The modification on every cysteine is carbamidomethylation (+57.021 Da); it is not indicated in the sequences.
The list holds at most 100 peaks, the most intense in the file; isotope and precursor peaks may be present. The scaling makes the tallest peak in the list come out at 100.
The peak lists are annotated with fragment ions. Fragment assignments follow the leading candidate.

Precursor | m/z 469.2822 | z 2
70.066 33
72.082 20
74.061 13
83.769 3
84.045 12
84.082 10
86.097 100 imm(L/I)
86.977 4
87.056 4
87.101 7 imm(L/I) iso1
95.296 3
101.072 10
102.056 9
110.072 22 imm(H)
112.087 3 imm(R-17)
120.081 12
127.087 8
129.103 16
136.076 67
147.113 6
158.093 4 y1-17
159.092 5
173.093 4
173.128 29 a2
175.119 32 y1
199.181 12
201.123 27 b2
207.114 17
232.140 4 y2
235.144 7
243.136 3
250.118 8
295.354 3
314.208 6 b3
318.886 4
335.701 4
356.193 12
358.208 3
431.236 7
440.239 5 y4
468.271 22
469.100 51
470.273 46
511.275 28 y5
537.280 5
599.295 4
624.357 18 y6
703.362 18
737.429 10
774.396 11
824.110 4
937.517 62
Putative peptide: SLLLAAHGR (prob. 99%)
Monoisotopic mass: 936.5505 Da | Mass error: -0.7 ppm | Matched intensity: 34% | Cleavages seen: 6 of 8 | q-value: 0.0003 | Protein match: AMB antimetabolite synthetase AmbE (ambE, Q9I1H3) | Protein positions: 1606-1614 | Neutral mass: 936.550 Da | Order not fixed by the main ion series: S1-L2, A6-H7

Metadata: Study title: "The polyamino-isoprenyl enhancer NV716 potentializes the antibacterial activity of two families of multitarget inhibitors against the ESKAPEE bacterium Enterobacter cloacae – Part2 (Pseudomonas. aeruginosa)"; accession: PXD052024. The material is from Pseudomonas aeruginosa BWHPSA046. Experimental condition: strain: PAO1; material: total cell lysate; extract: streptavidin enrichment of desthiobiotin-clicked proteins. Proteolytic enzyme: trypsin. Instrument for these spectra: Q Exactive Plus. Peaks come from MaxQuant's processed lists, in which most multiply charged fragments are given as 1+.